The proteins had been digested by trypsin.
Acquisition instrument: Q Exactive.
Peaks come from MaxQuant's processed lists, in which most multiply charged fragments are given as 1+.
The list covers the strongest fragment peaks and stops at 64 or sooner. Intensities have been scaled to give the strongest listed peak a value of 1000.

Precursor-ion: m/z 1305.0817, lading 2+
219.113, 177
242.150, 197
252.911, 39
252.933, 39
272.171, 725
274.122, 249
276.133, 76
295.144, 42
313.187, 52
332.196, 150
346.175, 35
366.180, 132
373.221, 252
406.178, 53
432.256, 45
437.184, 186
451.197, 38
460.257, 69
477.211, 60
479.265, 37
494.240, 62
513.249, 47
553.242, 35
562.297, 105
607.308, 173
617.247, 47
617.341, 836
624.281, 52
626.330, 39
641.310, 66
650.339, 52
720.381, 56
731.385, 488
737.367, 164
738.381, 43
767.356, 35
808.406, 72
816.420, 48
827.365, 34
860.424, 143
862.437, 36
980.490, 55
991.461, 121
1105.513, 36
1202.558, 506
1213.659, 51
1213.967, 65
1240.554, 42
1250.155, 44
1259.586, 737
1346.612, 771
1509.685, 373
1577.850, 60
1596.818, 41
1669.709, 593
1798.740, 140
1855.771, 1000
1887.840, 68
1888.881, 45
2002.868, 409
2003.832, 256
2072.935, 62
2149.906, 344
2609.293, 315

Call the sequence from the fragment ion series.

The precursor m/z of 1305.0817 at charge 2+ translates to a neutral mass of 2608.149 Da.

The y ladder begins at 19.018 (water plus a proton) and is read from the C-terminus:
y2 272.171: +253.153 = a gap (could be P + R, in either order)
y3 373.221: +101.050 = T
y5 617.341: +244.120 = a gap (could be F + P, or L/I + M, in either order)
y6 731.385: +114.044 = N
y7 860.424: +129.039 = E
y8 991.461: +131.037 = M
y9 1105.513: +114.052 = N
y10 1202.558: +97.045 = P
y11 1259.586: +57.028 = G
y12 1346.612: +87.026 = S
y13 1509.685: +163.073 = Y
y14 1669.709: +160.024 = C(+57.02)
y15 1798.740: +129.031 = E
y16 1855.771: +57.031 = G
y18 2149.906: +294.135 = perhaps F + F
Remainder from the last y ion to MH+: 459.25 = an open gap

With a proton (1.007) as the starting point, the b ladder from the N-terminus reads:
b2 219.113: +218.106 = a gap (could be A + F, in either order)
b3 332.196: +113.083 = L/I
b4 460.257: +128.061 = Q

Reading, N- to C-terminus: (218.106 Da)LQ(294.135 Da)GEC(cam)YSGPNMEN(244.120 Da)T(253.153 Da) (unresolved stretches are given as masses). L is written for L/I.

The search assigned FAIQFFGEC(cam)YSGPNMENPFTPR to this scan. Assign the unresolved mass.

The gap of 218.106 is FA, calculated 218.106.
The gap of 294.135 is FF, calculated 294.137.
The gap of 244.120 is PF, calculated 244.121.
The gap of 253.153 is PR, calculated 253.154.
Its calculated mass is 2608.152 Da, and the precursor gives 2608.149.

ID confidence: firm
Assignments:
219.113: b2
242.150: int IQ
272.171: y2
276.133: int QF
295.144: int FF
313.187: int AIQ
332.196: b3
346.175: int PFT
373.221: y3
460.257: b4
617.341: y5
731.385: y6
737.367: b6-NH3
860.424: y7
991.461: y8
1105.513: y9
1202.558: y10
1259.586: y11
1346.612: y12
1509.685: y13
1669.709: y14
1798.740: y15
1855.771: y16
2002.868: y17
2149.906: y18